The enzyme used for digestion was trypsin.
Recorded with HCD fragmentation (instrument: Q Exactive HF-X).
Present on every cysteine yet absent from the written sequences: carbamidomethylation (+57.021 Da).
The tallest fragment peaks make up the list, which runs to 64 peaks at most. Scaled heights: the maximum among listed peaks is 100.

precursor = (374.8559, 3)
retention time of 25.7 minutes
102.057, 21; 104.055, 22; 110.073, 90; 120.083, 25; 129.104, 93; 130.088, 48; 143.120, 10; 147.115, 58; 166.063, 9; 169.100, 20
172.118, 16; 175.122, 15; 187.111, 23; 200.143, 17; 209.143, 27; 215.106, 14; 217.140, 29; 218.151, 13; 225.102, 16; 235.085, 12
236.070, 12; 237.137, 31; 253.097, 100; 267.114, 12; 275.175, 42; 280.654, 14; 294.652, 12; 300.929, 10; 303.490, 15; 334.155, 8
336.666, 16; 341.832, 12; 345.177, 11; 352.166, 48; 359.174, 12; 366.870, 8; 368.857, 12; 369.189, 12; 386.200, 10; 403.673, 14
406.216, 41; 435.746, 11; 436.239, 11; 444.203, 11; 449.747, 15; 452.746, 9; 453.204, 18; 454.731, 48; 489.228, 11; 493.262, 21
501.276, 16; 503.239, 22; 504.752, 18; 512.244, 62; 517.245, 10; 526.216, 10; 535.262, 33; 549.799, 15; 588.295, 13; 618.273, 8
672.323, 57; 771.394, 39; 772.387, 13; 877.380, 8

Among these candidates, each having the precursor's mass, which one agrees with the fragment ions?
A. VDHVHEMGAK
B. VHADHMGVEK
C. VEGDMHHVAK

A - VDHVHEMGAK.

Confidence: 0.99
Fragment assignments:
mz,ion
102.057,immonium E
104.055,immonium M
110.073,immonium H
129.104,y1-18
130.088,y1-17
147.115,y1
187.111,a2
200.143,y2-18
209.143,int. HV-28
215.106,b2
218.151,y2
225.102,int. DH-28
237.137,int. HV
253.097,int. DH
267.114,int. HE
275.175,y3
294.652,b5^2+
303.490,y8^3+
334.155,b3-18
336.666,y6^2+
341.832,y9^3+
352.166,b3
359.174,b6^2+
386.200,y7^2+
406.216,y4
444.203,b8-18^2+
453.204,b8^2+
454.731,y8^2+
489.228,int. DHVH
503.239,y9-18^2+
512.244,y9^2+
535.262,y5
588.295,b5
672.323,y6
771.394,y7